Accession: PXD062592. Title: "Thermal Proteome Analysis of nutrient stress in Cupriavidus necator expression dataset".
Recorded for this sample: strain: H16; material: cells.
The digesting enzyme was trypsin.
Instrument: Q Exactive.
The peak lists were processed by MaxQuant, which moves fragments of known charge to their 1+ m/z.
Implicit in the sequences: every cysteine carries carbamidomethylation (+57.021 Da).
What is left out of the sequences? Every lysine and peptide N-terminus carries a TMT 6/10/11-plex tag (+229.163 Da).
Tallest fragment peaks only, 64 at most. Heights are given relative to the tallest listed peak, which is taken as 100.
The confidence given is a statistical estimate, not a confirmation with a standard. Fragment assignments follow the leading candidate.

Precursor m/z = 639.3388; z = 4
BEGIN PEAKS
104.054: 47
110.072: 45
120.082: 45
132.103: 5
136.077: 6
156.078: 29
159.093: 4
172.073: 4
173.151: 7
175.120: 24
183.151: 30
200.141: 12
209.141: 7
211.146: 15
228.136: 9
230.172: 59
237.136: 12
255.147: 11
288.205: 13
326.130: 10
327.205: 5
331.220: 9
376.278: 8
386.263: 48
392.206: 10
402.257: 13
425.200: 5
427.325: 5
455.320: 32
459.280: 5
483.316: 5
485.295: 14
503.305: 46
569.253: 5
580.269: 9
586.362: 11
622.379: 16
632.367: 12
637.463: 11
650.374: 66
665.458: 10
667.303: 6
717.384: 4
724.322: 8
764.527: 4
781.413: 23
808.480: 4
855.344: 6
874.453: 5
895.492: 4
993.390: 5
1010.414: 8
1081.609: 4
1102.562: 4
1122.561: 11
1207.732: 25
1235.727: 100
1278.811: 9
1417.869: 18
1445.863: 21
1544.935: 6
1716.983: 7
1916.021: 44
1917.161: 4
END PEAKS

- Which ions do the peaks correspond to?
  y1 +H = 156.078; y2 +V = 255.147; y3 +H = 392.206; y5 +GM = 580.269; y6 +S = 667.303; y7 +G = 724.322; y10 +GDN = 1010.414; b1 +T = 331.220; b2 +A = 402.257; b3 +T = 503.305; b4 +F = 650.374; b5 +M = 781.413; b7 +PK = 1235.727; b9 +PI = 1445.863; b10 +V = 1544.935; b12 +GD = 1716.983; y2-H2O = 237.136; y10-NH3 = 993.390; b3-H2O = 485.295; b4-H2O = 632.367; a4 = 622.379; a7 = 1207.732; a9 = 1417.869; int(NG) = 172.073; int(PI-CO) = 183.151; int(PI) = 211.146; int(GMH) = 326.130; int(GMHV) = 425.200; int(PK-CO) = 427.325; int(PK) = 455.320; int(MPK) = 586.362; int(PKPI) = 665.458; int(PKPIV) = 764.527; imm. M = 104.054; imm. H = 110.072; imm. F = 120.082; whole tag = 230.172

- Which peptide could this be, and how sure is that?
  TATFMPKPIVGDNGSGMHVH (very high)

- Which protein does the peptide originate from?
  Glutamine synthetase (glnA1, Q0K990), residues 255 to 274.

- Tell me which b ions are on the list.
  b1, b2, b3, b4, b5, b7, b9, b10 and b12.

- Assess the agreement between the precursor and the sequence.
  Theory gives m/z 639.3382; the error is then +0.9 ppm.